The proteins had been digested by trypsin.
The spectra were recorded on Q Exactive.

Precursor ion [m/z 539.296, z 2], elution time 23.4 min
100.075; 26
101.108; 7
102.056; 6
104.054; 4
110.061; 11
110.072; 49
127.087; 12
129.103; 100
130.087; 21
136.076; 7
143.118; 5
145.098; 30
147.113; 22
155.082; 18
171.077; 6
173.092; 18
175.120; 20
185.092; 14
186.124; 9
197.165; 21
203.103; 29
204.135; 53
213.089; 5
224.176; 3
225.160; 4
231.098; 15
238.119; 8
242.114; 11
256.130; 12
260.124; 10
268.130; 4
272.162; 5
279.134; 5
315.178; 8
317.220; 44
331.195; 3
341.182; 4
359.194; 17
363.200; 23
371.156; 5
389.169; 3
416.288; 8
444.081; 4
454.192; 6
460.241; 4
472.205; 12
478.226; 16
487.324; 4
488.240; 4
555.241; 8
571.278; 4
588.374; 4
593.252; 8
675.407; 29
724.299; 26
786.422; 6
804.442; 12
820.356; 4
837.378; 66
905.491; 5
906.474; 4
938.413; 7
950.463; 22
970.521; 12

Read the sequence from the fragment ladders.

The precursor ion at m/z 539.296 carries charge 2+, so its neutral mass is 1076.577 Da.

y ions, from the C-terminus, starting at water plus a proton (19.018):
y1 147.113: +128.095 = K
y2 204.135: +57.022 = G
y3 317.220: +113.085 = L/I
y4 416.288: +99.068 = V
y5 487.324: +71.036 = A
y6 588.374: +101.050 = T
y7 675.407: +87.033 = S
y8 804.442: +129.035 = E
y9 905.491: +101.049 = T
Going from the last y ion to the whole peptide (MH+): 172.09 = a gap, perhaps A + T

Partial sequence: (172.09 Da)TESTAVLGK. L is written for L/I.

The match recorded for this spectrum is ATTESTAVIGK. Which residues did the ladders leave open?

Gap 172.09 -> AT (172.085)
Calculated mass 1076.571 Da; observed 1076.577 Da.

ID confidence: 99%
Peaks accounted for:
- 101.11: K immonium
- 102.06: E immonium
- 129.10: y1-H2O
- 130.09: y1-NH3
- 145.10: a2
- 147.11: y1
- 155.08: b2-H2O
- 173.09: b2
- 186.12: y2-H2O
- 204.14: y2
- 242.11: int(STA-H2O)
- 256.13: b3-H2O
- 260.12: int(STA)
- 272.16: int(TAV)
- 317.22: y3
- 359.19: int(STAV)
- 389.17: int(ESTA)
- 416.29: y4
- 472.21: b5-H2O
- 487.32: y5
- 588.37: y6
- 675.41: y7
- 804.44: y8
- 905.49: y9